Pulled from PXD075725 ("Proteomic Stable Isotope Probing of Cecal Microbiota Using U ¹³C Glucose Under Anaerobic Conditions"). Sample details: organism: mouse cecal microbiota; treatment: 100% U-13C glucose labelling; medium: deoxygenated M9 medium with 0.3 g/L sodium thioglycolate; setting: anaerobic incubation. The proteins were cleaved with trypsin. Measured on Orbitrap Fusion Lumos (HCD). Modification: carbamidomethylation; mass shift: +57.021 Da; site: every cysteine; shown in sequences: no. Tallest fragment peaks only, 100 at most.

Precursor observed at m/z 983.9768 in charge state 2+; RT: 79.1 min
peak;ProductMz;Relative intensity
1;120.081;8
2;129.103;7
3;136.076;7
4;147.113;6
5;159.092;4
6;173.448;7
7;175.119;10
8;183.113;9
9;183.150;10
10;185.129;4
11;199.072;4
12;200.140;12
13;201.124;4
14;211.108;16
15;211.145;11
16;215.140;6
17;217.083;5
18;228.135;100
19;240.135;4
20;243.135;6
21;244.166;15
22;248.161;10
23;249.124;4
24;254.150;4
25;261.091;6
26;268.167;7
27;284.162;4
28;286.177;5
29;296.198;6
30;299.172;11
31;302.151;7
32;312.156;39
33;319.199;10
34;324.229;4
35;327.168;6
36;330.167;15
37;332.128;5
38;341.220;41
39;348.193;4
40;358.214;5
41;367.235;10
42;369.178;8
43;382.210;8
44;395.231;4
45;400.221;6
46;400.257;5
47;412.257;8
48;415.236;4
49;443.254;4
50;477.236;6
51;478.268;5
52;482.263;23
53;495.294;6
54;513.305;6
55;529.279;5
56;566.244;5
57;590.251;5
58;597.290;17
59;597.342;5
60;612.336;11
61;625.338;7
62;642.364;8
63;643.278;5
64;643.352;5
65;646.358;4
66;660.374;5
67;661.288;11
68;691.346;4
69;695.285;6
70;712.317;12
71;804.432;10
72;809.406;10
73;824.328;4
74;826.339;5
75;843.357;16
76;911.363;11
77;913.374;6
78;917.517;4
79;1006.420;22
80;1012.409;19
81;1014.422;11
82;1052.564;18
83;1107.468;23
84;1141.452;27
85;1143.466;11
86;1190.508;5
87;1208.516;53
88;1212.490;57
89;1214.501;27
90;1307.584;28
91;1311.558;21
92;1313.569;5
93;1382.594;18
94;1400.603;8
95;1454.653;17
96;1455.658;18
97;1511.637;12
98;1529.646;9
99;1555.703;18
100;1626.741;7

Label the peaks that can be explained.
y1 (147.113), y2 (248.161), y3 (319.199), y4 (482.263), y5 (597.290), y6 (712.317), y7 (843.357), y8 (1006.420), y9 (1107.468), y10 (1208.516), y11 (1307.584), y12 (1454.653), y13 (1555.703), y14 (1626.741), b2 (228.135), b3 (341.220), b4 (412.257), b5 (513.305), b6 (660.374), y1-H2O (129.103), y6-NH3 (695.285), y7-NH3 (826.339), y10-H2O (1190.508), b2-NH3 (211.108), b4-NH3 (395.231), b5-H2O (495.294), b6-H2O (642.364), b6-NH3 (643.352), a2 (200.140), int VT-H2O (183.113), int LA (185.129), int VT (201.124), int TF (249.124), int LAT-H2O (268.167), int LAT (286.177), int NLA (299.172), int TFV (348.193), int NLAT (400.221), F immonium (120.081), Y immonium (136.076), y12 isotope (1455.658)

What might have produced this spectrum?
LNLATFVTTYMDDYATK
Reliability: very strong

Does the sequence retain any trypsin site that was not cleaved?
None were missed.

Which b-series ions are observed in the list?
b2, b3, b4, b5 and b6.